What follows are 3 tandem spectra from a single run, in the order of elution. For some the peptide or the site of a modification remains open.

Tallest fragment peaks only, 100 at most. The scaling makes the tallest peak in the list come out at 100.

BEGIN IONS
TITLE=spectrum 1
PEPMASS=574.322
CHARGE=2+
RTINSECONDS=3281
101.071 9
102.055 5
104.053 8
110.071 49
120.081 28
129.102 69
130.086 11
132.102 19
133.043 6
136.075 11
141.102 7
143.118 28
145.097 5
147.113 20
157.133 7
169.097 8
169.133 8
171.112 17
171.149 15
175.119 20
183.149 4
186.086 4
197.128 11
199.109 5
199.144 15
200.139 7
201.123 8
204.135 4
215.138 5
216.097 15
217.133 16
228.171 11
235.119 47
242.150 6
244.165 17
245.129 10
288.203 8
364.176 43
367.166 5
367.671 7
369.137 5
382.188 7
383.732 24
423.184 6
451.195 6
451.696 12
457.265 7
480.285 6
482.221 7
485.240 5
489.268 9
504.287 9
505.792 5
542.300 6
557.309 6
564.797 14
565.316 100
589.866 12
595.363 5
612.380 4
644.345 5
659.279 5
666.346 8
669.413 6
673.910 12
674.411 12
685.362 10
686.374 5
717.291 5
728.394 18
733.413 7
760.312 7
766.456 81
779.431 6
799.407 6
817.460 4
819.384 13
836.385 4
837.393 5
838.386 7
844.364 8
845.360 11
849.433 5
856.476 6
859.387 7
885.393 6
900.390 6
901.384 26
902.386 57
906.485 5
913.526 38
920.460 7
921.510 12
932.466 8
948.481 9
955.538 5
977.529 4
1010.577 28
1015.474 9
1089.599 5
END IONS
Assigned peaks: 175.119 y1 +R | 612.380 y6 | 766.456 y8 +PG | 383.732 y8²⁺ | 913.526 y9 +F | 457.265 y9²⁺ | 1010.577 y10 +P | 505.792 y10²⁺ | 235.119 b2 +HP | 382.188 b3 +F | 364.176 b3-H2O | 565.316 parent-H2O²⁺ | 242.150 int(GLA) | 110.071 immonium H | 120.081 immonium F
Sequence: HPFPGPGLAVR (0.50) / HPFPGPGLGIR (0.30) / other (0.20)
Another sequence also explains some of the peaks.

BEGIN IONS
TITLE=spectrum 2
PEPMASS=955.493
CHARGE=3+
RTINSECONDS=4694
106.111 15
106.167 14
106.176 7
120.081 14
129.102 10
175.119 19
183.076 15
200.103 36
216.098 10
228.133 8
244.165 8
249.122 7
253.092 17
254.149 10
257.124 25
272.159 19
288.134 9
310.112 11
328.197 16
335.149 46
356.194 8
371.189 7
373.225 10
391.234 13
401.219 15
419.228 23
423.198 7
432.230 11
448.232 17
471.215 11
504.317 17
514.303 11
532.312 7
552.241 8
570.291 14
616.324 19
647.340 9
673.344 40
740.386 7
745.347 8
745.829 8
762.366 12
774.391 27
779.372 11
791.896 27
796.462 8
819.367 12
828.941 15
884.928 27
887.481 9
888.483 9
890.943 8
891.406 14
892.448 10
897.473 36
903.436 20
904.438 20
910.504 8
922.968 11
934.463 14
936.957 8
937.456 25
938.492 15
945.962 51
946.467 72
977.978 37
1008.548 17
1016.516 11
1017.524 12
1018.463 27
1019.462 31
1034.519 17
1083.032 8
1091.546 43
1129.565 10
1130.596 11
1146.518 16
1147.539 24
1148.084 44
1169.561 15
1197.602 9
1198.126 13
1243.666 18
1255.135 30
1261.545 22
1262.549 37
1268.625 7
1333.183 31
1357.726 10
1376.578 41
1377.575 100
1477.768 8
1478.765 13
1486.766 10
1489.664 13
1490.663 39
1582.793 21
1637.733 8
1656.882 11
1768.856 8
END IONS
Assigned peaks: 796.462 y7 | 1008.548 y9 +PD | 1582.793 y14 | 791.896 y14²⁺ | 1768.856 y16 +GE | 884.928 y16²⁺ | 934.463 y17²⁺ +V | 977.978 y18²⁺ +S | 1034.519 y19²⁺ +L | 1091.546 y20²⁺ +N | 1148.084 y21²⁺ +I | 1197.602 y22²⁺ +V | 1255.135 y23²⁺ +D | 1333.183 y25²⁺ +GV | 200.103 b2 +AQ | 257.124 b3 +G | 356.194 b4 +V | 471.215 b5 +D | 570.291 b6 +V | 910.504 b9 +INL | 129.102 y1-H2O | 272.159 y3-NH3 | 1083.032 y20-NH3²⁺ | 183.076 b2-NH3 | 328.197 a4 | 120.081 immonium F
Sequence: AQGVDVINLSVGEPDFNTPDHIKEAAK (0.90)
Elemental formula: C125H198N34O43 | Calculated mass: 2863.4352 Da
Probably mixed in: LGTFLDDQDETGPAIC(cam)R [z=2] - 175.119 y1 | 335.149 y2 | 419.228 b4 | 448.232 y3 | 532.312 b5 | 616.324 y5 | 647.340 b6 | 673.344 y6 | 762.366 b7 | 774.391 y7 | 903.436 y8 | 1018.463 y9 | 1146.518 y10 | 1261.545 y11 | 1376.578 y12 | 1489.664 y13

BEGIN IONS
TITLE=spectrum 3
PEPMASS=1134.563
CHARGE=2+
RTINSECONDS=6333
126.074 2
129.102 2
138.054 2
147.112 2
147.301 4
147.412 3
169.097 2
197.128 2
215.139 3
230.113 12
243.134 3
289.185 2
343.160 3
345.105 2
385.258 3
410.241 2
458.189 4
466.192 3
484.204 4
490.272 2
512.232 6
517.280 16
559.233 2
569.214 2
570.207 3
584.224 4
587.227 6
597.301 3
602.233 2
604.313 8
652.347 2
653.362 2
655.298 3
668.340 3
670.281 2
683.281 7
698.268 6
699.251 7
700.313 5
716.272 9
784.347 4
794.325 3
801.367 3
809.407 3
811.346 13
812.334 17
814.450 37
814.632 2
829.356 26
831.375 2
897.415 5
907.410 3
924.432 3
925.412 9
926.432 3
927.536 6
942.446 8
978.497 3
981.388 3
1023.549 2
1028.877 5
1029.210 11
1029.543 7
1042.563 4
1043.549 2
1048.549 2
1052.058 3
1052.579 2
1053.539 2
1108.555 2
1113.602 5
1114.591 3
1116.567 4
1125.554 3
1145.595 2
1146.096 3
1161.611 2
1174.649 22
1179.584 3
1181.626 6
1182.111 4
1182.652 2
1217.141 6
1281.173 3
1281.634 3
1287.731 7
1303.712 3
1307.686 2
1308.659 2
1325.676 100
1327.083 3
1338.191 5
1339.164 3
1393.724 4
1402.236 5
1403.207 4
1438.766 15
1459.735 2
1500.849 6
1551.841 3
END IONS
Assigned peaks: 147.112 y1 +K | 289.185 y3 +AA | 517.280 y5 +PM | 604.313 y6 +S | 814.450 y8 +PL | 927.536 y9 +I | 1042.563 y10 +D | 1113.602 y11 +A | 1325.676 y13 +PD | 1438.766 y14 +L | 1551.841 y15 +L | 243.134 b2 +EI | 602.233 b5 +EDD | 716.272 b6 +N | 829.356 b7 +L | 942.446 b8 +L | 129.102 y1-H2O | 1307.686 y13-H2O | 1308.659 y13-NH3 | 584.224 b5-H2O | 698.268 b6-H2O | 699.251 b6-NH3 | 811.346 b7-H2O | 812.334 b7-NH3 | 924.432 b8-H2O | 925.412 b8-NH3 | 215.139 a2 | 801.367 a7 | 1125.554 parent-NH3²⁺ | 343.160 int(DNL) | 345.105 int(DDN) | 458.189 int(DDNL) | 512.232 int(PDADI)
Sequence: EIEDDNLLPDADIPLSPMAAK via the M+1 peak (0.90)
Elemental formula: C98H159N23O36S | Calculated mass: 2266.1039 Da

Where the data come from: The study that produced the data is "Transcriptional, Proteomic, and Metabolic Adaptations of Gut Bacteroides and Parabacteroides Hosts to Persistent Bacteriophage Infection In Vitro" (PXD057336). The study asks how gut Bacteroides and Parabacteroides hosts adapt to persistent phage infection (crAss-like and other phages), allowing phage and host to coexist. Four phage-host pairs were serially co-cultured with phage, or without phage as controls, for 5 days in FAB medium, with 4 biological replicates each. Cell pellets and culture supernatants were collected at mid-log phase on day 5 for proteomics. The proteins were cleaved with trypsin. The instrument in this experiment was Orbitrap Exploris 480; ions were fragmented by HCD.